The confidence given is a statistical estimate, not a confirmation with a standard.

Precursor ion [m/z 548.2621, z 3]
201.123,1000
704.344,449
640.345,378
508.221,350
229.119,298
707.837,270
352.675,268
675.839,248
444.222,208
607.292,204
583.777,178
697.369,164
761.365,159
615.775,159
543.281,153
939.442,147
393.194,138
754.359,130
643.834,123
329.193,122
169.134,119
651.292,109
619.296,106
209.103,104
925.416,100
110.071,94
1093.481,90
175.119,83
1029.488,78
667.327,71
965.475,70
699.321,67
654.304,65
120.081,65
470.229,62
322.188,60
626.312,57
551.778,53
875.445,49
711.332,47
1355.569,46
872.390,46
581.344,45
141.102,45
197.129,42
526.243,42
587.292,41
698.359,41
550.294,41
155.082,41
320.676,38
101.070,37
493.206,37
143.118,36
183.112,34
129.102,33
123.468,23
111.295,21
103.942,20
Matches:
* DLLAHGM(ox)QGPVDAM(ox)R: almost certain, 99%
Formula: C67H111N21O23S2; Matched intensity: 81%; Protein: Carrier superfamily protein (TGME49_208560, S8FC35); Taxon: Toxoplasma gondii; Precursor neutral mass: 1641.764 Da; Order not shown by the fragments: D1-L2, G6-M7, A13-M14
Fragment matches: imm Q 101.07; imm H 110.07; GP internal 155.08; PV-28 internal 169.13; y1 175.12; PV internal 197.13; a2 201.12; AH internal 209.10; b2 229.12; y6-64^2 320.68; LAH internal 322.19; y3-64 329.19; y6^2 352.68; y3 393.19; y4-64 444.22; y4 508.22; y11-64^2 583.78; y5 607.29; y11^2 615.78; y12-64^2 619.30; y6-64 640.35; y12^2 651.29; y13-64^2 675.84; y7-64 697.37; y13-17^2 699.32; y6 704.34; y13^2 707.84; b7 754.36; y7 761.37; y8-17 872.39; b9-64 875.45; b9 939.44; y10-64 1029.49; y10 1093.48

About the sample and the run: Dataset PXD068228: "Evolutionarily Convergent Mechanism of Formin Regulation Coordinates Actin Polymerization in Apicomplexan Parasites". The sample under study is from Toxoplasma gondii ME49. Recorded for this sample: strain: ME49; extract: in-gel tryptic digest. Proteins were proteolysed with trypsin. The data come from Orbitrap Eclipse.